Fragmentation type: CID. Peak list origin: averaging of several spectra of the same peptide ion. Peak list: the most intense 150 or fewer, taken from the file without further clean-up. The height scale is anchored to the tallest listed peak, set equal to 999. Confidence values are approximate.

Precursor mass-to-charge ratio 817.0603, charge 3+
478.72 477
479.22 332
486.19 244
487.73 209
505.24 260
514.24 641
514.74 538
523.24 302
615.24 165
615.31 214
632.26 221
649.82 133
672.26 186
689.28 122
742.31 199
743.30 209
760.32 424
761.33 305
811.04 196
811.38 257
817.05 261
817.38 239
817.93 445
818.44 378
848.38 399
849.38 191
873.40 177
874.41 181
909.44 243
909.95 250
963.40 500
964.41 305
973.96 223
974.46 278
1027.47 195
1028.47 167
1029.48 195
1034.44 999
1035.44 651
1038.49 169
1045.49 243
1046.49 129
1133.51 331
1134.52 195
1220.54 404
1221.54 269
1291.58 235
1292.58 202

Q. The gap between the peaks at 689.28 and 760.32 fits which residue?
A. The gap comes to 71.04. The residue that fits is alanine (A), residue mass 71.04.

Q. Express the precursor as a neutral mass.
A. The expression (m/z − 1.00728) × 3 evaluates to 2448.159 Da.

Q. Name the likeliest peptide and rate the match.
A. QM[Oxidation]VQEGALTALASVADSSQDHFK
ID confidence: firm

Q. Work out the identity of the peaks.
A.
486.19  b4-NH3+
615.24  b5-NH3+
632.26  b5+
672.26  b6-NH3+
689.28  b6+
742.31  b7-H2O+
743.30  b7-NH3+
760.32  b7+
761.33  b7+ iso1
811.04  parent-H2O+++
811.38  parent-H2O+++ iso1
817.05  parent+++
817.38  parent+++ iso1
848.38  y7+
849.38  y7+ iso1
873.40  b8+
874.41  b8+ iso1
909.44  y18++
909.95  y18++ iso1
963.40  y8+
964.41  y8+ iso1
973.96  y19++
974.46  y19++ iso1
1027.47  b10-H2O+
1028.47  b10-H2O+ iso1
1029.48  y20-NH3++
1034.44  y9+
1035.44  y9+ iso1
1045.49  b10+
1046.49  b10+ iso1
1133.51  y10+
1134.52  y10+ iso1
1220.54  y11+
1221.54  y11+ iso1
1291.58  y12+
1292.58  y12+ iso1